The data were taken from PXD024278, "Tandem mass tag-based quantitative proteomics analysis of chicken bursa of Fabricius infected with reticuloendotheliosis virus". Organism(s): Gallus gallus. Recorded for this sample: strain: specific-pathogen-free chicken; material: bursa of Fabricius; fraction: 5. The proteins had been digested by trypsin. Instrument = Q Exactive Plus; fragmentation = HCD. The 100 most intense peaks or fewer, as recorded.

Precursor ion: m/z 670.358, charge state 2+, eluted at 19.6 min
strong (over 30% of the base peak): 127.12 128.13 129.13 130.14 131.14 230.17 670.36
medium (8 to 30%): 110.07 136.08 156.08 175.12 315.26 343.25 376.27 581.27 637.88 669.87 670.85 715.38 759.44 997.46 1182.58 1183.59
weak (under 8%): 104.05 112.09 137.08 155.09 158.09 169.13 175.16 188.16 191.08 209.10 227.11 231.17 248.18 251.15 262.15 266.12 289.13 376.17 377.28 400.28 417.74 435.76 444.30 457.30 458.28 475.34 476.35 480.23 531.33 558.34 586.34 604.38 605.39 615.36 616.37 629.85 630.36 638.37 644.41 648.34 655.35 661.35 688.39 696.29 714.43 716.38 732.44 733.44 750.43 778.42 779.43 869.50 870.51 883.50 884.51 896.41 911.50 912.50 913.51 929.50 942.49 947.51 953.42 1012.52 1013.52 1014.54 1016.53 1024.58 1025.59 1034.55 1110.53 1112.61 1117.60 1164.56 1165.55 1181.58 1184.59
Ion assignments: 175.12 [y1 +R], 480.23 [y4 +SSM], 581.27 [y5 +T], 696.29 [y6 +D], 896.41 [y8 +SL], 997.46 [y9 +T], 343.25 [b1 +[+229.1629]-I], 444.30 [b2 +T], 531.33 [b3 +S], 644.41 [b4 +L], 759.44 [b5 +D], 1034.55 [b8 +TSS], 158.09 [y1-NH3], 289.13 [y2-NH3], 376.17 [y3-NH3], 929.50 [b7-H2O], 315.26 [a1], 661.35 [parent-H2O(2+)], 670.36 [parent(2+)], 104.05 [imm. M], 112.09 [imm. R-NH3], 230.17 [cleaved tag], 127.12 [reporter ion], 128.13 [reporter ion], 129.13 [reporter ion], 130.14 [reporter ion], 131.14 [reporter ion], 231.17 [cleaved tag iso1], 670.85 [parent(2+) iso1]
Best candidate: [+229.1629]-ITSLDTSSMR (prob. 99%)
Modified residues: a TMT 6/10/11-plex tag on the N-terminus; Calculated monoisotopic mass: 1338.7016 Da; Share of listed intensity explained: 59%; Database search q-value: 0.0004